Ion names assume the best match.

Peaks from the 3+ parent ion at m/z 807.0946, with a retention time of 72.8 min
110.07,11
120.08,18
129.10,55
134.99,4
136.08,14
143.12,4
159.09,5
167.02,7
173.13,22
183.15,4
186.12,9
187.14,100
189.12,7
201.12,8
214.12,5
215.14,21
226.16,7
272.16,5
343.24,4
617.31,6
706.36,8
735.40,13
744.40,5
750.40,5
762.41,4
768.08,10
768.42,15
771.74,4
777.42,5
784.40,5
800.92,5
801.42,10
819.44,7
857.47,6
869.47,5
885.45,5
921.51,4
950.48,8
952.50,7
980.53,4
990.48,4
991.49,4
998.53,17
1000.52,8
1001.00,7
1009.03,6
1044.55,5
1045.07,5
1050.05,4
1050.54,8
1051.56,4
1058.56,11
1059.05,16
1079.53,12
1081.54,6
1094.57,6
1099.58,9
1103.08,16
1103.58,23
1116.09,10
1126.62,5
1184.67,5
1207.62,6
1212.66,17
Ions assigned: 187.14 a_2 | 1103.58 y_21^2+ M+1 | 215.14 b_2 | 1212.66 b_12 | 998.53 b_10 | 1059.05 b_20^2+ | 1103.08 y_21^2+ | 735.40 b_14^2+ | 1079.53 y_10 | 801.42 precursor-NH3^3+ | 1116.09 b_21^2+ | 186.12 int NV-CO | 1099.58 b_11 | 706.36 y_7 | 950.48 y_9 | 1050.54 b_20-NH3^2+ | 819.44 y_8 | 189.12 y_2 | 1094.57 y_21-NH3^2+ | 857.47 b_16^2+ | 1207.62 y_11 | 214.12 int NV | 1184.67 a_12 | 800.92 b_15^2+ | 869.47 b_9 | 272.16 b_3 | 921.51 b_17^2+ | 1050.05 b_20-H2O^2+ | 980.53 b_10-H2O | 343.24 int TLK
Rank 1: TIGPASRSVETLKEMIKSGMNVA
Estimated confidence: very strong
Lower-ranked matches: none in contention
PTMs: none; Theoretical neutral mass: 2418.2611 Da; Mass error: +0.4 ppm; Cleavages seen: 13 of 22; Order not fixed by the main ion series: T1-I2, P4-V9, S18-M20, V22-A23

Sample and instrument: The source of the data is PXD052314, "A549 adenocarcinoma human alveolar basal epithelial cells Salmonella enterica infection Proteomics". Organisms in this study: Escherichia coli and Homo sapiens. Recorded for this sample: strain: A549; material: cells. No enzymatic digestion preceded the measurement of these peptides. MS2 spectra: HCD, acquired on Orbitrap Exploris 480.